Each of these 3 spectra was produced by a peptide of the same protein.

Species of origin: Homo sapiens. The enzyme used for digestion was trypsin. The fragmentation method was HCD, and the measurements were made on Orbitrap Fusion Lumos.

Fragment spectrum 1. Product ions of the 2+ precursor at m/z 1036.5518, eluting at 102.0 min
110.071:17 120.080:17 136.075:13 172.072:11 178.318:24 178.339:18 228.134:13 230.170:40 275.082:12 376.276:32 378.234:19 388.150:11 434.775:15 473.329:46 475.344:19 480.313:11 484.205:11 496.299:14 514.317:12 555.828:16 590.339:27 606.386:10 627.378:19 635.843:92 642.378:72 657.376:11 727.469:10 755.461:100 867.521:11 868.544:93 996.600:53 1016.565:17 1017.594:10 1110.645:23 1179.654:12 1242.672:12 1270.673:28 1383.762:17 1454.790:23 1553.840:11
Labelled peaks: 172.072 internal NG | 228.134 internal NL | 230.170 tag ion | 275.082 internal NC[Carbamidomethyl] | 388.150 y4-H2O | 514.317 b3 | 642.378 b4 | 727.469 a5 | 755.461 b5 | 868.544 b6 | 996.600 b7 | 1110.645 b8 | 1242.672 a9 | 1270.673 b9 | 1383.762 b10 | 1454.790 b11
Candidates, best first:
1. [TMT6plex]-GNLQLLQNC[Carbamidomethyl]LAVLNGDT, probability 99%

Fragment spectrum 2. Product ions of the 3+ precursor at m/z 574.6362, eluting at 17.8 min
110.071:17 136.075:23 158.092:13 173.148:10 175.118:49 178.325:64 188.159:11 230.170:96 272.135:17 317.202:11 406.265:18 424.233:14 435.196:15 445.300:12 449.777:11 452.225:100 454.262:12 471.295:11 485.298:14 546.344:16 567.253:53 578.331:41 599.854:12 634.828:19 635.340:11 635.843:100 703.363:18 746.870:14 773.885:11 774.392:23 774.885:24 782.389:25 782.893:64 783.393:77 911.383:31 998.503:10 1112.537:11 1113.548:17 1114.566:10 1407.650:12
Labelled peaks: 110.071 imm. H | 136.075 imm. Y | 158.092 y1-NH3 | 175.118 y1 | 230.170 tag ion | 272.135 y2-NH3 | 317.202 b1 | 406.265 b3 2+ | 435.196 y3-NH3 | 445.300 internal K[TMT6plex]S | 449.777 b4 2+ | 452.225 y3 | 454.262 b2 | 485.298 b5 2+ | 567.253 y4 | 578.331 b7 2+ | 634.828 y9 2+ | 635.843 b8 2+ | 703.363 y10 2+ | 774.392 b10 2+ | 911.383 y8
Candidates, best first:
1. [TMT6plex]-SHK[TMT6plex]SAADDYNR, probability 99%

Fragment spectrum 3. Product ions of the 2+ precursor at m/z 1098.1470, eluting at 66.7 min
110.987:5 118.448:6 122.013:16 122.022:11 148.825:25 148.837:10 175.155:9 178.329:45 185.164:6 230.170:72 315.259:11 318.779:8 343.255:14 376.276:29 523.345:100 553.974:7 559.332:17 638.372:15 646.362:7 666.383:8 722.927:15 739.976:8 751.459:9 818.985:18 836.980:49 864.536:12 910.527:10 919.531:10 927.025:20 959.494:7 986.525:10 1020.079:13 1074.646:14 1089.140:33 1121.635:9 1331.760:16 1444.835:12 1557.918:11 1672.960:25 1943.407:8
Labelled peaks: 230.170 tag ion | 315.259 a1 | 343.255 b1 | 376.276 y1 | 523.345 y2 | 559.332 b3 | 638.372 y3 | 646.362 b4 | 666.383 b8 2+ | 722.927 b9 2+ | 751.459 y4 | 818.985 y10 2+ | 836.980 b11 2+ | 864.536 y5 | 910.527 b12 2+ | 927.025 y12 2+ | 1074.646 b6 | 1089.140 p-H2O 2+ | 1121.635 y7 | 1331.760 b8 | 1444.835 b9 | 1557.918 b10 | 1672.960 b11
Candidates, best first:
1. [TMT6plex]-ISESAK[TMT6plex]QELIDFK[TMT6plex], probability 99%

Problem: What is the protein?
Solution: Sorting nexin-6 (SNX6, Q9UNH7).

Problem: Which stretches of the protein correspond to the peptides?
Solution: SHKSAADDYNR (237-247), ISESAKQELIDFK (354-366), GNLQLLQNCLAVLNGDT (390-406).

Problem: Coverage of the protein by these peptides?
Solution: Out of 406 residues, 41; that is 10%.